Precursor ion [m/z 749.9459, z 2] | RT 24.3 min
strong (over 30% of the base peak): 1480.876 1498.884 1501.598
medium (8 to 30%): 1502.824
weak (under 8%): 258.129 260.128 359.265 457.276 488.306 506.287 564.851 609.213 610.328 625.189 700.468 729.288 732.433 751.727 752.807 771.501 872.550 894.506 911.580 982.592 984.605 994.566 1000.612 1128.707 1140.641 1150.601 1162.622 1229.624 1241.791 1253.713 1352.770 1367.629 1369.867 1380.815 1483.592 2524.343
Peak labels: y3 = 359.265; y9 = 1000.612; y10 = 1128.707; y10(2+) = 564.851; y13 = 1369.867; b11 = 1140.641; b13 = 1352.770; y7-NH3 = 771.501; y9-H2O = 982.592
Peptide: ELAGKDPKTTVVLK
Estimated confidence: 90%
Modified residues: none
Chemical formula: C67H119N17O21
Calculated monoisotopic mass: 1497.8766 Da
Precursor mass error: +0.4 ppm
Protein match: ATP-dependent RNA helicase TDRD9 (TDRD9, Q8NDG6)
Precursor neutral mass: 1497.877 Da

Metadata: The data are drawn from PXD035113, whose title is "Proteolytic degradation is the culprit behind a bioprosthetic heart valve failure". The analysed material came from Homo sapiens. The protease here was trypsin. Which instrument? maXis.